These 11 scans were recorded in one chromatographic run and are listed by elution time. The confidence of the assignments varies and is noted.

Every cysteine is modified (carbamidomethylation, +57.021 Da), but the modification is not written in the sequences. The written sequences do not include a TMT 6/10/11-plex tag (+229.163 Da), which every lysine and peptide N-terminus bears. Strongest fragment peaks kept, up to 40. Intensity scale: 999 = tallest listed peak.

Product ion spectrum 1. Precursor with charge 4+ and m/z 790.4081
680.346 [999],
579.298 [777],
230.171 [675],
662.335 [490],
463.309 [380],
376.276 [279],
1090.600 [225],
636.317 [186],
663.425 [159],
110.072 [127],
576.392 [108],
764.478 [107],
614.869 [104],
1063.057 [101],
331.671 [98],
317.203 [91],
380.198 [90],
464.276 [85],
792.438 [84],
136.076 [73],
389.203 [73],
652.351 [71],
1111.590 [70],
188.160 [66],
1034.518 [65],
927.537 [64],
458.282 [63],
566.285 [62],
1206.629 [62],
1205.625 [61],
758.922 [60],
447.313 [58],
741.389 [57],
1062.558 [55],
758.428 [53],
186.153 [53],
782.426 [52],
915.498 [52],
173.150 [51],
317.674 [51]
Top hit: SFDTPPPPM(ox)DEKHNYYTSISK with an M+1 precursor
Match confidence: uncertain, 40%
Next best: SFDTPPPPM(ox)DEKHN(deam)YYTSISK - outside chance, 30%; SFDTPP(ox)PPMDEKHN(deam)YYTSISK - outside chance, 5%; SFDTPPP(ox)PMDEKHN(deam)YYTSISK - outside chance, 5%
Measured neutral mass: 3157.603 Da (M+1 peak)
Annotation for the leading candidate: b4 (680.346) | b3 (579.298) | intact tag (230.171) | b4-H2O (662.335) | y2 (463.309) | y1 (376.276) | y7 (1090.600) | y4 (663.425) | H immonium (110.072) | y3 (576.392) | y5 (764.478) | b1 (317.203) | b2 (464.276) | Y immonium (136.076) | int TSIS (389.203) | a4 (652.351) | b14 2+ (1034.518) | y6 (927.537)

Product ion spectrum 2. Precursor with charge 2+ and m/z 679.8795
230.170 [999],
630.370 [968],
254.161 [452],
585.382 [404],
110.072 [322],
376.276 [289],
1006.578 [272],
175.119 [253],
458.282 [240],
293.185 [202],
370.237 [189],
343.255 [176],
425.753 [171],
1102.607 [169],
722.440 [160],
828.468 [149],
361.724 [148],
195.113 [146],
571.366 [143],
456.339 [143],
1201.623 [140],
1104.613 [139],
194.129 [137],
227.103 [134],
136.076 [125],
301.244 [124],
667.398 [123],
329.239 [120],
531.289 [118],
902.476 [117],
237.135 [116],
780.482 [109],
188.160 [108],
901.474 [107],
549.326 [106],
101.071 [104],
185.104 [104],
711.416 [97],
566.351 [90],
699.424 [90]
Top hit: no confident match
Measured neutral mass: 1357.744 Da

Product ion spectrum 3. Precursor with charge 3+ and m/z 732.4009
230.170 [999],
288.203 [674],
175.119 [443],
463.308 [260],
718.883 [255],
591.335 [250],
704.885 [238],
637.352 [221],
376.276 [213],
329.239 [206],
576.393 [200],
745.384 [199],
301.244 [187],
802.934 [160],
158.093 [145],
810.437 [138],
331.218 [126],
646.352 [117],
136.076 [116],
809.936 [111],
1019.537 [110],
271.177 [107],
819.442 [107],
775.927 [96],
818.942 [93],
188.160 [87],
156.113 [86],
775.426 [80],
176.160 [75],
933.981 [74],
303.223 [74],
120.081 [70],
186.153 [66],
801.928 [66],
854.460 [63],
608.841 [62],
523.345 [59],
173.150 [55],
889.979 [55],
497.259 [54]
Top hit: VFDKD(-h2o)GNGYISAAELR
Match confidence: probable, 85%
Monoisotopic mass: 2194.1788 Da
Precursor mass error: +0.9 ppm
Intensity explained: 71%
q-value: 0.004
Measured neutral mass: 2194.181 Da
Annotation: intact tag (230.170) | y2 (288.203) | y1 (175.119) | b9 2+ (718.883) | b3 (591.335) | b8 2+ (637.352) | b1 (329.239) | a1 (301.244) | y13 2+ (802.934) | y1-NH3 (158.093) | b11-H2O 2+ M+1 (810.437) | y6 (646.352) | Y immonium (136.076) | b11-H2O 2+ (809.936) | y2-NH3 (271.177) | b11 2+ M+1 (819.442) | b10 2+ M+1 (775.927) | b11 2+ (818.942) | b10 2+ (775.426) | y15 2+ (933.981) | F immonium (120.081) | b12 2+ (854.460) | b7 2+ (608.841) | b13 2+ (889.979)

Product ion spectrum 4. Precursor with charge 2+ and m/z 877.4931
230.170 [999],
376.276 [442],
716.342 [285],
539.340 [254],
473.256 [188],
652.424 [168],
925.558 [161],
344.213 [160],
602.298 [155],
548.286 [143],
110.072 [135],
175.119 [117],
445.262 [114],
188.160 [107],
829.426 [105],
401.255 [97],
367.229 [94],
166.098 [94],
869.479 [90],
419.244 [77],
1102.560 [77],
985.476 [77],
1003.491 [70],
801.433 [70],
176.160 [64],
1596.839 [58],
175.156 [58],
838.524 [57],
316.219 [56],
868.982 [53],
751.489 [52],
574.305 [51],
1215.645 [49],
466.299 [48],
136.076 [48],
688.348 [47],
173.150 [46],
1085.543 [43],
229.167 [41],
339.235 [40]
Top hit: NQ(deam)ENISSVLYK
Match confidence: uncertain, 50%
Next best: NQ(deam)ENLSSVLYK - uncertain, 50%
Measured neutral mass: 1752.972 Da
Annotation for the leading candidate: intact tag (230.170) | y1 (376.276) | b4 (716.342) | y2 (539.340) | b2 (473.256) | y3 (652.424) | y6 (925.558) | b1 (344.213) | b3 (602.298) | a2 (445.262) | b5 (829.426) | parent-NH3 2+ M+1 (869.479) | b8 (1102.560) | b7-H2O (985.476) | b7 (1003.491) | a5 (801.433) | y5 (838.524) | a1 (316.219) | parent-NH3 2+ (868.982) | y4 (751.489) | a3 (574.305) | b9 (1215.645) | Y immonium (136.076) | a4 (688.348)

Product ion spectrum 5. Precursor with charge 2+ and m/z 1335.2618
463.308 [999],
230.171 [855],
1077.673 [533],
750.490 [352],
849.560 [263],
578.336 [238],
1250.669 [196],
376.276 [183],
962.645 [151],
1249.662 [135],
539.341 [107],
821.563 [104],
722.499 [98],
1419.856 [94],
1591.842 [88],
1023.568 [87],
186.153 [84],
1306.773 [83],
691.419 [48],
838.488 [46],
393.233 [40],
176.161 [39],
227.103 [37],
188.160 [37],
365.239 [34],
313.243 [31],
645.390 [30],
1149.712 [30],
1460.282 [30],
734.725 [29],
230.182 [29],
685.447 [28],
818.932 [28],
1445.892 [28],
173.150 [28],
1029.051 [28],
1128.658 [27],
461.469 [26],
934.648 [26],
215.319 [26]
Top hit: YKVLN(deam)ASAIPEGQFIDSK with an M+1 precursor
Match confidence: probable, 90%
Monoisotopic mass: 2667.5092 Da
Intensity explained: 88%
Measured neutral mass: 2668.509 Da (M+1 peak)
Annotation: y2 (463.308) | intact tag (230.171) | b5 (1077.673) | b2 (750.490) | b3 (849.560) | y3 (578.336) | y9 M+1 (1250.669) | y1 (376.276) | b4 (962.645) | y9 (1249.662) | a3 (821.563) | a2 (722.499) | b9 (1419.856) | y13 (1591.842) | y7 (1023.568) | b8 (1306.773) | y4 (691.419) | y5 (838.488) | b1 (393.233) | int PE (227.103) | a1 (365.239) | int KVLN(deam) (685.447) | a4 (934.648)

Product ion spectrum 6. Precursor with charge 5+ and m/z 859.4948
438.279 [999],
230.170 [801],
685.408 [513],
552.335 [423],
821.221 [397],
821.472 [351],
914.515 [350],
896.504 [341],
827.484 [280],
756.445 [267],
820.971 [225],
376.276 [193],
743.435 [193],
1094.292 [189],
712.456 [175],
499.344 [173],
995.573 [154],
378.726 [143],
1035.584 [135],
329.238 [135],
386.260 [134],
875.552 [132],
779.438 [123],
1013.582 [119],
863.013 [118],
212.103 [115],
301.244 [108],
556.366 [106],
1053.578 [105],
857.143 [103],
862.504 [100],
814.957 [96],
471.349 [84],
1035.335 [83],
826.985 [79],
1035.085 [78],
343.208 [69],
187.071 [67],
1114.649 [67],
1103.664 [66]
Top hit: VGLGEAASVPGTVKPEDKLEAPELDLDSE(me)LRK
Match confidence: favoured, 80%
Next best: VGLGEAASVPGTVKPEDKLEAPELDLDSELR(me)K - outside chance, 5%
Organism: Mus musculus
Measured neutral mass: 4292.438 Da
Annotation for the leading candidate: y5 2+ (438.279) | intact tag (230.170) | b5 (685.408) | y7 2+ (552.335) | b8 (914.515) | b8-H2O (896.504) | b7 (827.484) | b6 (756.445) | y1 (376.276) | y15 3+ (743.435) | y23 3+ (1094.292) | int PGTVK (712.456) | b3 (499.344) | b9-H2O (995.573) | b1 (329.238) | b2 (386.260) | y5 (875.552) | y11 2+ (779.438) | b9 (1013.582) | b14 2+ (863.013) | a1 (301.244) | b4 (556.366) | y18 3+ (857.143) | y12 2+ (814.957) | a3 (471.349) | int GE (187.071) | y15 2+ (1114.649) | y7 (1103.664)

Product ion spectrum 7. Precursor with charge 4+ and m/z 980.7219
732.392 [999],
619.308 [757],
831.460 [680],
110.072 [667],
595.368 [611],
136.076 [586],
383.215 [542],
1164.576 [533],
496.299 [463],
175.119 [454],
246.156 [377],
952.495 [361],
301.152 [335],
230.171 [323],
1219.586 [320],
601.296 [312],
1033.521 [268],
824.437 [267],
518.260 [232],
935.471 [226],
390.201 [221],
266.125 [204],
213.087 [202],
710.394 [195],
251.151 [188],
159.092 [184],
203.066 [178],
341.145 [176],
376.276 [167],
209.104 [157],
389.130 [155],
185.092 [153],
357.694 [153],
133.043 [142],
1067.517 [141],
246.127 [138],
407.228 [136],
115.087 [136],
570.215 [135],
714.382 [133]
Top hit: CQTLVSDADYRNYLHQWTCLPDQNDVIHAR with an M+2 precursor
Match confidence: uncertain, 50%
Next best: CQTLVSDADYRN(deam)YLHQWTCLPDQNDVIHAR with an M+1 precursor - uncertain, 40%; CQTLVSDADYRNYLHQ(deam)WTCLPDQNDVIHAR with an M+1 precursor - outside chance, 10%
Organism: Mus musculus
Measured neutral mass: 3918.858 Da (M+2 peak)
Annotation for the leading candidate: b4 (732.392) | b3 (619.308) | b5 (831.460) | H immonium (110.072) | y5 (595.368) | Y immonium (136.076) | y3 (383.215) | y10 (1164.576) | y4 (496.299) | y1 (175.119) | y2 (246.156) | y8 (952.495) | intact tag (230.171) | b9 (1219.586) | b3-H2O (601.296) | b7 (1033.521) | y7 (824.437) | b2 (518.260) | y8-NH3 (935.471) | b1 (390.201) | int HQ (266.125) | int PD (213.087) | y6 (710.394) | int LH (251.151) | W immonium (159.092) | int SD (203.066) | int PDQ (341.145) | int HA (209.104) | int SDAD (389.130) | int PD-CO (185.092) | C(cam) immonium (133.043) | y9 (1067.517) | int PDQND (570.215) | b4-H2O (714.382)

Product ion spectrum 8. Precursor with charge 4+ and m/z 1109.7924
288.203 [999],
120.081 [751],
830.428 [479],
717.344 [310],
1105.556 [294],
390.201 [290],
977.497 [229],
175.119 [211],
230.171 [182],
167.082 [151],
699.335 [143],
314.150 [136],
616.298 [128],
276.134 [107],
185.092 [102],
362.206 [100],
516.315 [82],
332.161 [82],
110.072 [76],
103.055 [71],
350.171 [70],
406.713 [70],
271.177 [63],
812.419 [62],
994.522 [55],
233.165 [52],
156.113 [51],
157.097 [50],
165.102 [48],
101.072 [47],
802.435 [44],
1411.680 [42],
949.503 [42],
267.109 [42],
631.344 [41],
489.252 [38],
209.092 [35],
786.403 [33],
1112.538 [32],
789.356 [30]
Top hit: CPETLFQPSFIGMESAGIHETTYNSIM(ox)KCDIDIR with an M+1 precursor
Match confidence: uncertain, 40%
Next best: CPETLFQPSFIGM(ox)ESAGIHETTYNSIMKCDIDIR with an M+1 precursor - outside chance, 30%; CPETLFQPSFIGM(ox)ESAGIHETTYN(deam)SIMKCDIDIR - outside chance, 10%; CPETLFQP(ox)SFIGMESAGIHETTYNSIMKCDIDIR with an M+1 precursor - outside chance, 5%
Measured neutral mass: 4435.140 Da (M+1 peak)
Annotation for the leading candidate: y2 (288.203) | F immonium (120.081) | b5 (830.428) | b4 (717.344) | b7 (1105.556) | b1 (390.201) | b6 (977.497) | y1 (175.119) | intact tag (230.171) | int PS-H2O (167.082) | b4-H2O (699.335) | int PSF-H2O (314.150) | b3 (616.298) | int FQ (276.134) | int PS (185.092) | a1 (362.206) | y4 (516.315) | int PSF (332.161) | H immonium (110.072) | y2-NH3 (271.177) | b5-H2O (812.419) | int PS-CO (157.097) | Q immonium (101.072) | a5 (802.435) | a6 (949.503) | int HE (267.109) | y5 (631.344) | y16-NH3 2+ (1112.538)

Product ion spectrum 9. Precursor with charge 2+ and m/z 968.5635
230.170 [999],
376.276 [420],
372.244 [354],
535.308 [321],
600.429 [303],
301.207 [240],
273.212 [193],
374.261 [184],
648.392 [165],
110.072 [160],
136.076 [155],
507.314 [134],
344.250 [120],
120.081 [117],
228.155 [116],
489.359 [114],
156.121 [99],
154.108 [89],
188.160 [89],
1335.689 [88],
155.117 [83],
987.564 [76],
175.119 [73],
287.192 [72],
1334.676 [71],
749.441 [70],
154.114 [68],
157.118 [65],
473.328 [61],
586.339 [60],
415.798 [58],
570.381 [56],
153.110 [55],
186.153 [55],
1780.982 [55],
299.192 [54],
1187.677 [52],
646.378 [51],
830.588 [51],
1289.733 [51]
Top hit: AAYLQGLN(deam)SADLLK
Match confidence: uncertain, 55%
Next best: AAYLQ(deam)GLNSADLLK - uncertain, 40%
Organism: Mus musculus
Measured neutral mass: 1935.112 Da
Annotation for the leading candidate: intact tag (230.170) | y1 (376.276) | b2 (372.244) | b3 (535.308) | b1 (301.207) | a1 (273.212) | b4 (648.392) | Y immonium (136.076) | a3 (507.314) | a2 (344.250) | y2 (489.359) | b11 M+1 (1335.689) | b11 (1334.676)

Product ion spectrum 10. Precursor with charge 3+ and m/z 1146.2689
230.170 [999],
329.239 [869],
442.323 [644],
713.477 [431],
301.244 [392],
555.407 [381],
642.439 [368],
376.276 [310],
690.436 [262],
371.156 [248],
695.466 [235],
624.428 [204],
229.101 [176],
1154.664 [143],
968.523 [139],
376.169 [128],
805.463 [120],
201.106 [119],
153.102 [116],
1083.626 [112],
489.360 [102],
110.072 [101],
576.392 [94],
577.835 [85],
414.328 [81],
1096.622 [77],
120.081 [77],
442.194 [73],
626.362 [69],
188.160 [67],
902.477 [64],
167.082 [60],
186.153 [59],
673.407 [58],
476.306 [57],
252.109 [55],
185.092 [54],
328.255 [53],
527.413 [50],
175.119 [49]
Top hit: VFAENAAGLSLPSETSPLVRAEDPVFLPSPP
Match confidence: uncertain, 45%
Next best: LPAQSKASSSSPCSHSSESSLGSDNIK with an M+1 precursor - outside chance, 20%
Measured neutral mass: 3435.785 Da
Annotation for the leading candidate: intact tag (230.170) | b1 (329.239) | a1 (301.244) | y9 (968.523) | F immonium (120.081) | y17-H2O 2+ (902.477) | b2 (476.306)

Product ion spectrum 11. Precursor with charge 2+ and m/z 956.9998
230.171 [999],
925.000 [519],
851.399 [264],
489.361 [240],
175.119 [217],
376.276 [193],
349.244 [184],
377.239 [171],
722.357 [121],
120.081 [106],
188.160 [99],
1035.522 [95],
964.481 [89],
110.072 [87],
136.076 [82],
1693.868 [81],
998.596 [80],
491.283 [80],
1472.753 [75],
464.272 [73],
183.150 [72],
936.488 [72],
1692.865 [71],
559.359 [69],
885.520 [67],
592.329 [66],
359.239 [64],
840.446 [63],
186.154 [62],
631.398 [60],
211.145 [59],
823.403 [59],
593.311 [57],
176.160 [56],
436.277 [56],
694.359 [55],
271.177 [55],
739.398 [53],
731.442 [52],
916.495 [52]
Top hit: YSP(ox)EEIAM(ox)ATVTALR
Match confidence: favoured, 70%
Measured neutral mass: 1911.985 Da
Annotation: intact tag (230.171) | parent-CH4SO 2+ (925.000) | b5 (851.399) | y1 (175.119) | b4 (722.357) | b7 (1035.522) | b6 (964.481) | Y immonium (136.076) | y10-CH4SO (998.596) | a6 (936.488) | y5 (559.359) | y9-CH4SO (885.520) | y3 (359.239) | a5 (823.403) | b3 (593.311) | a4 (694.359) | y2-NH3 (271.177) | y7 (731.442)

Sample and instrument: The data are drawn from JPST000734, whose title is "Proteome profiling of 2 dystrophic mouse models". The material is from Mus musculus. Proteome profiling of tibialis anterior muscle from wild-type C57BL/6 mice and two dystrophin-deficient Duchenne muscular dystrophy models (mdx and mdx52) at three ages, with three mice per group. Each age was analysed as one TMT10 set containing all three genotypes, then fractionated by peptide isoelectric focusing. The sample: strain: C57BL/6 background; material: tibialis anterior muscle; health: mixed: healthy and Duchenne muscular dystrophy models; multiplexed genotypes: wild type, mdx, mdx52 (3 mice each); fraction: IEF fraction 47. Digestion enzyme: trypsin. Fragmentation by HCD; spectra measured on Q Exactive.